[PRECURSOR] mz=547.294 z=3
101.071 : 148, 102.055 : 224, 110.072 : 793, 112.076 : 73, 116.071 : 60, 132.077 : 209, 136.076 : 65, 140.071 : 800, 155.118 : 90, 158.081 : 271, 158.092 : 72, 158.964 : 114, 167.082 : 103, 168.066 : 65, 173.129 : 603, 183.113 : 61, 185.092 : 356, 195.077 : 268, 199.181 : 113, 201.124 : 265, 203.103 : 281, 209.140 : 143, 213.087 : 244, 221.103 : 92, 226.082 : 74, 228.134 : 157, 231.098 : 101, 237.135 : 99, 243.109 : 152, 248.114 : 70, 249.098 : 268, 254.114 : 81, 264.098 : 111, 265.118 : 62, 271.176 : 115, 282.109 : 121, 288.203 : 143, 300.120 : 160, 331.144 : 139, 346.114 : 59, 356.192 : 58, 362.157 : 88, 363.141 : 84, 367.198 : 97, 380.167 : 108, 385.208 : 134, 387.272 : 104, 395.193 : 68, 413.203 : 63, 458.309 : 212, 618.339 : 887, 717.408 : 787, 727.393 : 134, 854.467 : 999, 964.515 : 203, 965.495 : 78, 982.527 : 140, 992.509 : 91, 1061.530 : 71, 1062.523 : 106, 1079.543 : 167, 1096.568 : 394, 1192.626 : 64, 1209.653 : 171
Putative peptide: ETSLLNQHVC[Carbamidomethyl]AVIR
Assignment confidence: 0.99
Also possible: none close
Mods: carbamidomethylation on C10 | Theoretical neutral mass: 1638.8512 Da | Matched intensity: 64% | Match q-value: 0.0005 | From protein: Alpha-fetoprotein (AFP, P49066) | Organism: Equus caballus | Neutral mass: 1638.860 Da
Assigned peaks:
101.071 : 148 [imm(Q)], 102.055 : 224 [a1], 110.072 : 793 [imm(H)], 112.076 : 73 [unknown], 116.071 : 60 [unknown], 132.077 : 209 [unknown], 136.076 : 65 [unknown], 140.071 : 800 [unknown], 155.118 : 90 [unknown], 158.081 : 271 [unknown], 158.092 : 72 [y1-NH3], 158.964 : 114 [unknown], 167.082 : 103 [unknown], 168.066 : 65 [unknown], 173.129 : 603 [int. SL-CO], 183.113 : 61 [int. SL-H2O], 185.092 : 356 [unknown], 195.077 : 268 [unknown], 199.181 : 113 [unknown], 201.124 : 265 [int. SL], 203.103 : 281 [a2], 209.140 : 143 [int. HV-CO], 213.087 : 244 [b2-H2O], 221.103 : 92 [unknown], 226.082 : 74 [unknown], 228.134 : 157 [int. LN], 231.098 : 101 [b2], 237.135 : 99 [int. HV], 243.109 : 152 [int. NQ], 248.114 : 70 [unknown], 249.098 : 268 [unknown], 254.114 : 81 [unknown], 264.098 : 111 [unknown], 265.118 : 62 [unknown], 271.176 : 115 [y2-NH3], 282.109 : 121 [unknown], 288.203 : 143 [y2], 300.120 : 160 [b3-H2O], 331.144 : 139 [int. VC[Carbamidomethyl]A], 346.114 : 59 [unknown], 356.192 : 58 [int. LNQ], 362.157 : 88 [unknown], 363.141 : 84 [unknown], 367.198 : 97 [unknown], 380.167 : 108 [int. NQH], 385.208 : 134 [unknown], 387.272 : 104 [y3], 395.193 : 68 [unknown], 413.203 : 63 [b4-H2O], 458.309 : 212 [y4], 618.339 : 887 [y5], 717.408 : 787 [y6], 727.393 : 134 [unknown], 854.467 : 999 [y7], 964.515 : 203 [unknown], 965.495 : 78 [y8-NH3], 982.527 : 140 [y8], 992.509 : 91 [unknown], 1061.530 : 71 [unknown], 1062.523 : 106 [unknown], 1079.543 : 167 [y9-NH3], 1096.568 : 394 [y9], 1192.626 : 64 [y10-NH3], 1209.653 : 171 [y10]

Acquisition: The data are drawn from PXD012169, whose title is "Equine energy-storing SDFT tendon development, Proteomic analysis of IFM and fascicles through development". Taxon: Equus caballus. Experimental condition: material: superficial digital flexor tendon interfascicular matrix; time: foetus (6-9 months gestation). The protein sample was treated with trypsin for digestion. What were the spectra measured on? Q Exactive.